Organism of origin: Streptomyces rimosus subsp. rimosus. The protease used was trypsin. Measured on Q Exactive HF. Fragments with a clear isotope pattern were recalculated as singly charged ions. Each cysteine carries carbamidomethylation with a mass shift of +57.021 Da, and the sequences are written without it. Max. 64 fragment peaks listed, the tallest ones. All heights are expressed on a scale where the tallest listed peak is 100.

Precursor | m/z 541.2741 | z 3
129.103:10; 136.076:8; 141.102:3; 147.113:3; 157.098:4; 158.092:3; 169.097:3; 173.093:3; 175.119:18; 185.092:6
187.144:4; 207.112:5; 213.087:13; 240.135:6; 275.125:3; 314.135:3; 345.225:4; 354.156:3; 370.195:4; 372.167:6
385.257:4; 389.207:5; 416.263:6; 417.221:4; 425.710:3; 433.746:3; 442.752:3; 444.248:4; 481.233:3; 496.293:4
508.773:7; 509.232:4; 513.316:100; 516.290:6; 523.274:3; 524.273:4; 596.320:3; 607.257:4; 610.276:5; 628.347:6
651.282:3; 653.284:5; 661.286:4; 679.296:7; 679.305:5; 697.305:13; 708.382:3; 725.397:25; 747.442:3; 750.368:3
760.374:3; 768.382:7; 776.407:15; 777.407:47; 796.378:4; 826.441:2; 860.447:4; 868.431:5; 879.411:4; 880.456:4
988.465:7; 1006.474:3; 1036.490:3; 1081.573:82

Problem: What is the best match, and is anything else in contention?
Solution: AYHHTSVTPDPAAVR - almost certain, 99%

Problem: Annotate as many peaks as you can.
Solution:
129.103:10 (?); 136.076:8 (immonium Y); 141.102:3 (PA-CO internal); 147.113:3 (?); 157.098:4 (?); 158.092:3 (y(1)-NH3); 169.097:3 (PA internal); 173.093:3 (?); 175.119:18 (y(1)); 185.092:6 (PD-CO internal)
187.144:4 (?); 207.112:5 (a(2)); 213.087:13 (PD internal); 240.135:6 (PAA internal); 275.125:3 (HH internal); 314.135:3 (TPD internal); 345.225:4 (y(3)); 354.156:3 (b(3)-H2O); 370.195:4 (?); 372.167:6 (b(3))
385.257:4 (?); 389.207:5 (TSVT internal); 416.263:6 (y(4)); 417.221:4 (?); 425.710:3 (?); 433.746:3 (?); 442.752:3 (?); 444.248:4 (?); 481.233:3 (a(4)); 496.293:4 (y(5)-NH3)
508.773:7 (?); 509.232:4 (b(4)); 513.316:100 (y(5)); 516.290:6 (?); 523.274:3 (?); 524.273:4 (?); 596.320:3 (?); 607.257:4 (?); 610.276:5 (b(5)); 628.347:6 (y(6))
651.282:3 (?); 653.284:5 (?); 661.286:4 (?); 679.296:7 (b(6)-H2O); 679.305:5 (?); 697.305:13 (b(6)); 708.382:3 (?); 725.397:25 (y(7)); 747.442:3 (?); 750.368:3 (?)
760.374:3 (?); 768.382:7 (a(7)); 776.407:15 (?); 777.407:47 (?); 796.378:4 (b(7)); 826.441:2 (y(8)); 860.447:4 (?); 868.431:5 (?); 879.411:4 (b(8)-H2O); 880.456:4 (?)
988.465:7 (?); 1006.474:3 (?); 1036.490:3 (?); 1081.573:82 (?)

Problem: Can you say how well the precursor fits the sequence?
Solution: Calculated m/z: 541.2742; error: -0.2 ppm.

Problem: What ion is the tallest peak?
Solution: m/z 513.316 is labelled y(5), which refers to the last 5 residues (PAAVR), charge 1+.